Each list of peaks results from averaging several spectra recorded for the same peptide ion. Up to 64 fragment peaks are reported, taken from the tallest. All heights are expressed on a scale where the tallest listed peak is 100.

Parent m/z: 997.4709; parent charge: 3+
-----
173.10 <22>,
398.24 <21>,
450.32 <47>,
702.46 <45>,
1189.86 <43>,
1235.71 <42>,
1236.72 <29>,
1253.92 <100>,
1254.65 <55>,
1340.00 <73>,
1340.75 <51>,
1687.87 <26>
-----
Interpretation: QAITAAGSGC(cam)MAALDAEHYLQEIGAQEGK (confidence 60%)
Peak labels: [(702.46, "y7"), (1235.71, "y11"), (1687.87, "y15"), (1189.86, "y22²⁺"), (1253.92, "y24²⁺"), (1340.00, "y26²⁺"), (1236.72, "y11+i")]

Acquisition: This one is from Zea mays. Fragmentation was done with HCD. The fragment scans are low resolution (about ±0.5 m/z).